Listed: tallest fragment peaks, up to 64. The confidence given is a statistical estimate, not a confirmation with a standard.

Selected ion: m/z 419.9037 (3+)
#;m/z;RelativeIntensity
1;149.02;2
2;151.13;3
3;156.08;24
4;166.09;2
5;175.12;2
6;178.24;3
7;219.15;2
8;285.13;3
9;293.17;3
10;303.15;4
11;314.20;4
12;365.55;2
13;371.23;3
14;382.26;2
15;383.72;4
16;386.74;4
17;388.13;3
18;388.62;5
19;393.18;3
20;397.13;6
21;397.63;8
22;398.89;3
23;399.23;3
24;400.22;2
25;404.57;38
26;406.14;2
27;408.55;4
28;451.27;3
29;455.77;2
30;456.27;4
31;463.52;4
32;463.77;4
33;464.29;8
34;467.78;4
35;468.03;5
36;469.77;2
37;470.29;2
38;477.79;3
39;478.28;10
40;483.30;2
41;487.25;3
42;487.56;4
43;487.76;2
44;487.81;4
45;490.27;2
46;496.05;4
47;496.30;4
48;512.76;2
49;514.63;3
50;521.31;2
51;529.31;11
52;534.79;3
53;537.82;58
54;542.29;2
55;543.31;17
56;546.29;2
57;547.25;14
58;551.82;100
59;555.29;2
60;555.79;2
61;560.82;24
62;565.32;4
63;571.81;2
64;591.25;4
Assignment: KRWRQTVFH
Est. probability: 99%
Elemental formula: C58H88N20O12
Calculated mass: 1256.6891 Da
Mass error: +0.2 ppm
Intensity explained: 36%
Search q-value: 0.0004
Protein's organism: Homo sapiens
Order not fixed by the main ion series: K1-R2, W3-R4, Q5-V7
Peaks accounted for: 551.82 b8 2+, 156.08 y1, 543.31 b8-NH3 2+, 478.28 b7 2+, 314.20 b4 2+, 303.15 y2, 285.13 y2-H2O, 487.25 y7 2+, 469.77 b7-NH3 2+

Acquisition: The sample was taken from Homo sapiens. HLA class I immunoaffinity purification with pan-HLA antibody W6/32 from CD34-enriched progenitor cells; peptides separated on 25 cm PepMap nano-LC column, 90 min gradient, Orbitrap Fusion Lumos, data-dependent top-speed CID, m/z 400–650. Sample conditions: material: CD34-enriched hematopoietic progenitor cells from mobilized blood; clinical group: benign (no hematological malignancy); extract: HLA class I peptides (W6/32 immunoaffinity); method: nano-LC-MS/MS, Orbitrap Fusion Lumos, CID, positive. There was no protease digestion in this experiment. Frag. method: CID.